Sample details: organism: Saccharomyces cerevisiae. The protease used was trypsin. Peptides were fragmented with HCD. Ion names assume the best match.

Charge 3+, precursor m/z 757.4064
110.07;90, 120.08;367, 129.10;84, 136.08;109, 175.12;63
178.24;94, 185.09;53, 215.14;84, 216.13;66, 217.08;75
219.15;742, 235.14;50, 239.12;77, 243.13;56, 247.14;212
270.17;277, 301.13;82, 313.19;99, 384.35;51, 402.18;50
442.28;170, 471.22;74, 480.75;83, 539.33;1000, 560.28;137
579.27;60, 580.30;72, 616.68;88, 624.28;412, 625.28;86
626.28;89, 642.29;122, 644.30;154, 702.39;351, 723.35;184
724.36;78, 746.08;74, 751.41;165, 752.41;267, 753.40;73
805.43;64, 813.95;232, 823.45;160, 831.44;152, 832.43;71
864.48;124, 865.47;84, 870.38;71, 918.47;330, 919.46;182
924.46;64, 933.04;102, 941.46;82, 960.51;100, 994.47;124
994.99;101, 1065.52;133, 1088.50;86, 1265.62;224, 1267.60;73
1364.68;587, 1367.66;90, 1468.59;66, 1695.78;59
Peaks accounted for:
175.12: y1+
752.41: y6+
823.45: y7+
960.51: y8+
480.75: y8++
813.95: y14++
864.48: y15++
243.13: b2+
644.30: b5+
805.43: y14-NH3++
626.28: b5-H2O+
723.35: b6-H2O+
215.14: a2+
751.41: p-H2O+++
110.07: Imm-H
136.08: Imm-Y
Leading candidate: EIYHTPLLELTHAAQLQHR 90%
PTMs: none
Share of listed intensity explained: 20%
Cleavages seen: 7 of 18
Precursor neutral mass: 2269.197 Da